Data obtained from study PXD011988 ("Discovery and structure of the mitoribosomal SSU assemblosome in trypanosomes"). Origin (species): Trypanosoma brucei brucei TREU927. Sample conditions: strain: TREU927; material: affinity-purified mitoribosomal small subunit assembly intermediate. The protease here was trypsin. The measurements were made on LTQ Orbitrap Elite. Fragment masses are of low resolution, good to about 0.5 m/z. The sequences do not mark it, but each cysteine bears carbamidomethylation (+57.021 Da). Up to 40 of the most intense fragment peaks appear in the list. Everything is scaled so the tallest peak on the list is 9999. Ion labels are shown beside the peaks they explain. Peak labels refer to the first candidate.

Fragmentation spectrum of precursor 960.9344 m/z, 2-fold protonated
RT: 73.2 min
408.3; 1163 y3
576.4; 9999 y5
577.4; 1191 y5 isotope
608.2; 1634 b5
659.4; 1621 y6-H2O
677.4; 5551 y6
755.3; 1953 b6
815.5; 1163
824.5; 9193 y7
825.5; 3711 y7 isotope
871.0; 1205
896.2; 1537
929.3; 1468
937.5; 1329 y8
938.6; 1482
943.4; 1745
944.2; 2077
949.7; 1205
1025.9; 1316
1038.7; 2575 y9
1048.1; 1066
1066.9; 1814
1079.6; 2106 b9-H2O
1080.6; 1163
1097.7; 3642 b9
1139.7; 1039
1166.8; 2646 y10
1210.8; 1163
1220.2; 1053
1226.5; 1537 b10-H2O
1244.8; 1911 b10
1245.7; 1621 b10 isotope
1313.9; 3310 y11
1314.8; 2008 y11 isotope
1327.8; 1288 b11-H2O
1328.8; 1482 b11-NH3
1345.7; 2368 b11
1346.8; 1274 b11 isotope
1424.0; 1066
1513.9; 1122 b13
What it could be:
  DEDTFFQTIFTPATCK	0.99
Explained intensity: 75%
Bond coverage: 8 of 15
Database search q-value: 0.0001
Protein: Uncharacterized protein (Tb07.27E10.570, Q57ZG1)
Location: 1047-1062
Species: Trypanosoma brucei
Residues whose order the peaks leave open: D1-F5, P12-A13, T14-K16